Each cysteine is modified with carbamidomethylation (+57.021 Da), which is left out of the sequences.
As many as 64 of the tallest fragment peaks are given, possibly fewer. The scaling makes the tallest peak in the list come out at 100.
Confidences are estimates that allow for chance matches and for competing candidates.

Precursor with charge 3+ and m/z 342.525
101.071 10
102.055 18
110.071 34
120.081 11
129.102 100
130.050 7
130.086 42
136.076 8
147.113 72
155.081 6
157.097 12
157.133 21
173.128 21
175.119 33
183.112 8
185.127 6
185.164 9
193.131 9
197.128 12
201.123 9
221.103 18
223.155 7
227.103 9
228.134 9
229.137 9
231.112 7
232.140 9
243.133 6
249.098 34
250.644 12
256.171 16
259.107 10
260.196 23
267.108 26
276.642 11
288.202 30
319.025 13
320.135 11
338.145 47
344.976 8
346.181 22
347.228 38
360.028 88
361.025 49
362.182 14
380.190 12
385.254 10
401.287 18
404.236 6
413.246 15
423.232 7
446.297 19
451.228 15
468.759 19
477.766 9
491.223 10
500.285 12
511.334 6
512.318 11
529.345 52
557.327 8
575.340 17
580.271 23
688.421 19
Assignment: AEHIEVSLK
P(correct): 99%
Modified residues: none; Chemical formula: C45H76N12O15; From protein: Glutathione hydrolase (AXG93_2727s1110, A0A176VEI1); Precursor neutral mass: 1024.553 Da
Fragment matches:
imm E: 102.06
imm H: 110.07
y1-H2O: 129.10
y1-NH3: 130.09
y1: 147.11
y2: 260.20
b3-H2O: 320.14
b3: 338.15
y3: 347.23
internal-EHI-H2O: 362.18
internal-EHI: 380.19
y7-H2O++: 404.24
y7++: 413.25
a4: 423.23
y4: 446.30
b4: 451.23
y8-H2O++: 468.76
y8++: 477.77
y5-H2O: 557.33
y5: 575.34
b5: 580.27
y6: 688.42

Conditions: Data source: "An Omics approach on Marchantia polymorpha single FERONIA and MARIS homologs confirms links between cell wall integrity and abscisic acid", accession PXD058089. The biological material was derived from Marchantia polymorpha. Protein cleavage by trypsin. The instrument in this experiment was Q Exactive Plus; ions were fragmented by HCD.